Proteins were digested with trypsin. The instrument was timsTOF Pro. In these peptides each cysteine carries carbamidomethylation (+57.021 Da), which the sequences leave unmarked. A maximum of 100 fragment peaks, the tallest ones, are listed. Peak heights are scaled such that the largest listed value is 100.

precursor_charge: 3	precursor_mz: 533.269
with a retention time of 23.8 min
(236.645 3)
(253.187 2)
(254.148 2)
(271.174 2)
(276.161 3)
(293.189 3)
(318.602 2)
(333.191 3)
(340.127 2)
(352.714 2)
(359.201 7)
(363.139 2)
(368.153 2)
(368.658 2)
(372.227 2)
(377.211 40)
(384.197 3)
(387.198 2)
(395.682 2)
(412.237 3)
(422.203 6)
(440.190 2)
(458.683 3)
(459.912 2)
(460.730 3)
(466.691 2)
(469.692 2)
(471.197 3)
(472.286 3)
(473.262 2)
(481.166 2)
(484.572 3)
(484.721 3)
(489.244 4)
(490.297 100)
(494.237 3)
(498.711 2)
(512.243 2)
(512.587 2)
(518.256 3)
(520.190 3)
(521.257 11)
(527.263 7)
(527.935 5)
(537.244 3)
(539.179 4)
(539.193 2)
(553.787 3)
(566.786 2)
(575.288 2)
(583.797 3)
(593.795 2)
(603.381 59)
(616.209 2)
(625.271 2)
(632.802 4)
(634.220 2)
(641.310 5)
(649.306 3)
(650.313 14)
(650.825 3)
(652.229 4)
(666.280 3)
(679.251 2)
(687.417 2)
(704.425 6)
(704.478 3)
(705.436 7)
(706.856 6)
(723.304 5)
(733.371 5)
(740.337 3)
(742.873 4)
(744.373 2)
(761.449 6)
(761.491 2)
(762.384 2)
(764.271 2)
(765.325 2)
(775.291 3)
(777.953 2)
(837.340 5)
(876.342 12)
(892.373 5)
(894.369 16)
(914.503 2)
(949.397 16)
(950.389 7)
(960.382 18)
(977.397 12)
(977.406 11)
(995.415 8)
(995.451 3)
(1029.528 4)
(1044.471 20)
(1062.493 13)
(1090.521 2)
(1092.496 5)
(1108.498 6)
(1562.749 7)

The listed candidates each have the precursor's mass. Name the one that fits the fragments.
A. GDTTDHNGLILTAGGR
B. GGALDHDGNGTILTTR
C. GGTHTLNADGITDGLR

B fits best.

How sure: 99%
Explained peaks: 236.645 = y4-H2O^2; 276.161 = y2; 293.189 = y5-H2O^2; 352.714 = y6^2; 359.201 = y3-H2O; 372.227 = y7-H2O^2; 377.211 = y3; 472.286 = y4-H2O; 473.262 = y4-NH3; 490.297 = y4; 527.263 = precursor-H2O^3; 583.797 = y11-H2O^2; 603.381 = y5; 641.310 = y12-H2O^2; 650.313 = y12^2; 666.280 = b7; 704.425 = y6; 706.856 = y13^2; 723.304 = b8; 733.371 = y14-H2O^2; 761.449 = y7; 762.384 = y15-NH3^2; 837.340 = b9; 876.342 = b10-H2O; 894.369 = b10; 914.503 = y9-H2O; 977.406 = b11-H2O; 995.415 = b11; 1029.528 = y10-H2O; 1108.498 = b12